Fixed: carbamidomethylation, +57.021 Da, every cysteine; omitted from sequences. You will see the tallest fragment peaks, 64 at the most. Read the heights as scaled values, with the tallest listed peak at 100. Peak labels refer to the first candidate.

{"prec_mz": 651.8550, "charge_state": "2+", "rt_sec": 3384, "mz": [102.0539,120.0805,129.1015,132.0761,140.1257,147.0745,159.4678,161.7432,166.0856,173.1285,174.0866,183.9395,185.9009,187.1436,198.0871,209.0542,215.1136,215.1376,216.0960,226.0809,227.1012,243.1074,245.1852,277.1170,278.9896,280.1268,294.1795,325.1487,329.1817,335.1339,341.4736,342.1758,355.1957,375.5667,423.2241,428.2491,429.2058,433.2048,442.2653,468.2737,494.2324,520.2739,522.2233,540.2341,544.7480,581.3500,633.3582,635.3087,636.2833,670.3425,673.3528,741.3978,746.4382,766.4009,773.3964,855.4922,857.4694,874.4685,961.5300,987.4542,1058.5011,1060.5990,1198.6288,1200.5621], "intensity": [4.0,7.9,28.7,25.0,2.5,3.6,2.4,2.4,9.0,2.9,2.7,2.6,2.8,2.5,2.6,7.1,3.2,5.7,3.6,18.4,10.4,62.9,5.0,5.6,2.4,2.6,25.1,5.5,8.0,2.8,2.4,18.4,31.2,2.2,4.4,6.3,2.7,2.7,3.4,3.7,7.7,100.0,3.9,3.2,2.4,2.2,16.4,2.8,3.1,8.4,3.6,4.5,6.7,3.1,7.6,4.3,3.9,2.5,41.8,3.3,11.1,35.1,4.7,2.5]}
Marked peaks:
E immonium	102.0539
F immonium	120.0805
y1	166.0856
int. SQ-H2O	198.0871
a2	215.1136
int. SQ	216.0960
b2-NH3	226.0809
int. PE	227.1012
b2	243.1074
y2	294.1795
b3-NH3	325.1487
int. SQL	329.1817
b3	342.1758
int. PEK	355.1957
y3	423.2241
int. VSQL	428.2491
b4	429.2058
int. SQLL	442.2653
y4	520.2739
b5-NH3	540.2341
y5	633.3582
b6	670.3425
y6	746.4382
b7-NH3	766.4009
y7-NH3	857.4694
y8	961.5300
y9	1060.5990
Likeliest peptide: NQVSQLLPEKF
Certainty: very high
Modified residues: none | Formula: C59H95N15O18 | Calculated mass: 1301.6980 Da | Source protein: Deoxynucleoside triphosphate triphosphohydrolase SAMHD1 (SAMHD1, Q9Y3Z3) | Protein positions: 535-545 | Measured neutral mass: 1301.695 Da | Residues whose order the peaks leave open: N1-Q2

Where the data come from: The sample was obtained from Homo sapiens. Fragmentation was carried out by HCD.